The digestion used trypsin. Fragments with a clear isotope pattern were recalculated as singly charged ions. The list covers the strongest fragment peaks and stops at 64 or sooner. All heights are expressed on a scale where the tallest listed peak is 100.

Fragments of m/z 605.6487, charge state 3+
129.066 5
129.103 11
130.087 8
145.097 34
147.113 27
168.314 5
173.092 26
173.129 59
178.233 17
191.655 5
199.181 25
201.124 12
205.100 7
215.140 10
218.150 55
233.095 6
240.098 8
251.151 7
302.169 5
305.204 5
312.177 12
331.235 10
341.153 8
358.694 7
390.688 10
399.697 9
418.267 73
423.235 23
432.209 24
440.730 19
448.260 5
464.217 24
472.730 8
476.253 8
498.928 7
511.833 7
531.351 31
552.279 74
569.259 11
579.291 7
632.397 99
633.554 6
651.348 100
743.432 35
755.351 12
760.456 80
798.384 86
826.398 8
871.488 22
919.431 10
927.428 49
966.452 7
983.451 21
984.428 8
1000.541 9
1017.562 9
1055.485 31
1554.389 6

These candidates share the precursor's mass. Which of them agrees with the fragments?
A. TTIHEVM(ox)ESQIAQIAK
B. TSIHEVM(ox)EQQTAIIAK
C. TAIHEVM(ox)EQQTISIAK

The answer is C, TAIHEVM(ox)EQQTISIAK. Ion types: b and y; matched: 3 for A, 4 for B and 17 for C.

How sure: 0.99
Assigned peaks: 129.103 y1-H2O, 130.087 y1-NH3, 145.097 a2, 147.113 y1, 173.092 b2, 201.124 y2-NH3, 215.140 internal TI, 218.150 y2, 251.151 internal IH, 302.169 internal TIS, 331.235 y3, 390.688 b7-H2O 2+, 399.697 b7 2+, 418.267 y4, 423.235 b4, 464.217 b8 2+, 531.351 y5, 552.279 b5, 632.397 y6, 651.348 b6, 743.432 y7-NH3, 760.456 y7, 798.384 b7, 826.398 b15-NH3 2+, 871.488 y8-NH3, 927.428 b8, 1000.541 y9-NH3, 1017.562 y9, 1055.485 b9